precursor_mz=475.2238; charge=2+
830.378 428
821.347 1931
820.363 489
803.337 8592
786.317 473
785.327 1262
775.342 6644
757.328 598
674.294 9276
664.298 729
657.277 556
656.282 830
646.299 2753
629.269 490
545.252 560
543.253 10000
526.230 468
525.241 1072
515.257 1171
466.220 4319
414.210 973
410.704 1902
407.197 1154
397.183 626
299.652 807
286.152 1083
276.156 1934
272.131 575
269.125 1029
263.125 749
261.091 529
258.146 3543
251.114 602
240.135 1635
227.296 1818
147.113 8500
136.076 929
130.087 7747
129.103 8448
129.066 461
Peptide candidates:
1. ERQEMEK [very strong]
Modified residues: none
Formula: C37H64N12O15S
Calculated monoisotopic mass: 948.4335 Da
Share of listed intensity explained: 89%
Bond coverage: 6 of 6
Observed mass: 948.433 Da
Annotation:
mz,ion
129.10,y1-H2O
130.09,y1-NH3
147.11,y1
258.15,y2-H2O
261.09,internal EM
263.13,b4-H2O 2+
269.13,b2-NH3
272.13,b4 2+
276.16,y2
286.15,b2
397.18,b3-NH3
407.20,y3
410.70,y6 2+
414.21,b3
466.22,precursor-H2O 2+
515.26,a4
525.24,b4-H2O
526.23,b4-NH3
543.25,b4
545.25,internal RQEM
646.30,a5
656.28,b5-H2O
664.30,y5
674.29,b5
775.34,a6
785.33,b6-H2O
786.32,b6-NH3
803.34,b6

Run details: Organism of origin: Arabidopsis thaliana. Recorded for this sample: strain: Col-0; material: seedlings, 7-day-old; extract: streptavidin pull-down of biotinylated proteins, on-bead trypsin digest. The peptides result from digestion with trypsin. Mass spectrometer: Orbitrap Exploris 480. Fragmentation method: HCD.